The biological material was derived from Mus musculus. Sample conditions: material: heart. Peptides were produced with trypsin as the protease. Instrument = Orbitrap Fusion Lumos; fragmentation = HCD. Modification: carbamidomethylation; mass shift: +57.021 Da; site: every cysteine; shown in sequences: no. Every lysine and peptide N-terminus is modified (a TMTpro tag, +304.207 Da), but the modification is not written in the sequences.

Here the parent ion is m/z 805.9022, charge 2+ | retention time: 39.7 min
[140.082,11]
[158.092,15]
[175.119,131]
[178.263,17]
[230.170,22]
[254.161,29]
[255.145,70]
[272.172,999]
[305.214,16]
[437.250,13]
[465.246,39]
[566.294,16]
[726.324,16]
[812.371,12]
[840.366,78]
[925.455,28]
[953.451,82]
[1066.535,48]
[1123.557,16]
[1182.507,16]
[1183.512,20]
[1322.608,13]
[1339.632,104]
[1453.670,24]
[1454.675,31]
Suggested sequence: CTCNLLGTDPR
Confidence: 99%
Calculated monoisotopic mass: 1609.7877 Da
Share of listed intensity explained: 92%
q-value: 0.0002
From protein: Laminin subunit beta-2 (Lamb2, Q61292)
Residues: 1039-1049
Organism: Mus musculus
Interpreted peaks:
175.119,y1
272.172,y2
465.246,b1
566.294,b2
726.324,b3
840.366,b4
953.451,b5
1066.535,b6
1123.557,b7
1339.632,b9
158.092,y1-NH3
254.161,y2-H2O
255.145,y2-NH3
1322.608,b9-NH3
437.250,a1
812.371,a4
925.455,a5
305.214,whole tag